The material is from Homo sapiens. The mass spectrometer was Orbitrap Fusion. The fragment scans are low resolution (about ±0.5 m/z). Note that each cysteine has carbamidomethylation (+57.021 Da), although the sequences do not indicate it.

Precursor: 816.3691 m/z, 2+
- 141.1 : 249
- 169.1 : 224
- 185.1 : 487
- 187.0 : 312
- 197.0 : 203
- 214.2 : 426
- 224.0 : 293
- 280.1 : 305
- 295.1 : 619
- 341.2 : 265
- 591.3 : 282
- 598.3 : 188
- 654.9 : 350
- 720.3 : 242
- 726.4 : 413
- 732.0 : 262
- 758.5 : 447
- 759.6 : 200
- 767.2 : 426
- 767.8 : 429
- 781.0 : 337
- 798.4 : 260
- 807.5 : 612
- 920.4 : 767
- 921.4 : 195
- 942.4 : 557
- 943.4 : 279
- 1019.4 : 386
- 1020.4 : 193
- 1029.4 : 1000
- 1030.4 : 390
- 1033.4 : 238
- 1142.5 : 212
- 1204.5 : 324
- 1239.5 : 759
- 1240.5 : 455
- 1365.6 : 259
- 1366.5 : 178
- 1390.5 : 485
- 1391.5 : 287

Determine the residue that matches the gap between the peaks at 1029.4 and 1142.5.
The residue matching the gap of 113.1 is leucine or isoleucine (L/I), residue mass 113.1.

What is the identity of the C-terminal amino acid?
Residue: arginine (R).

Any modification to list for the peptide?
Yes, list phosphorylation on S4 and a heavy SILAC label on R17.

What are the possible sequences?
{"APGS[Phospho]PLSSEGAAGEGVR[Label:13C(6)15N(4)]": 0.99}

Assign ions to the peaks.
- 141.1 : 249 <a2>
- 169.1 : 224 <b2>
- 185.1 : 487 <y1>
- 187.0 : 312 <?>
- 197.0 : 203 <?>
- 214.2 : 426 <?>
- 224.0 : 293 <?>
- 280.1 : 305 <?>
- 295.1 : 619 <b4-H3PO4>
- 341.2 : 265 <y3>
- 591.3 : 282 <?>
- 598.3 : 188 <y6>
- 654.9 : 350 <y14-H3PO4²⁺>
- 720.3 : 242 <?>
- 726.4 : 413 <y8>
- 732.0 : 262 <y16-H3PO4²⁺ or y15²⁺>
- 758.5 : 447 <?>
- 759.6 : 200 <?>
- 767.2 : 426 <?>
- 767.8 : 429 <parent-H3PO4²⁺>
- 781.0 : 337 <y16²⁺>
- 798.4 : 260 <?>
- 807.5 : 612 <parent-H2O²⁺>
- 920.4 : 767 <?>
- 921.4 : 195 <?>
- 942.4 : 557 <y10>
- 943.4 : 279 <y10 iso1>
- 1019.4 : 386 <?>
- 1020.4 : 193 <?>
- 1029.4 : 1000 <y11>
- 1030.4 : 390 <y11 iso1>
- 1033.4 : 238 <?>
- 1142.5 : 212 <y12>
- 1204.5 : 324 <?>
- 1239.5 : 759 <y13>
- 1240.5 : 455 <y13 iso1>
- 1365.6 : 259 <y15-H3PO4>
- 1366.5 : 178 <y15-H3PO4 iso1>
- 1390.5 : 485 <?>
- 1391.5 : 287 <?>

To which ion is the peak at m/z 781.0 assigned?
The ion y16²⁺ gives the peak at m/z 781.0; it corresponds to the last 16 residues (PGSPLSSEGAAGEGVR), charge 2+.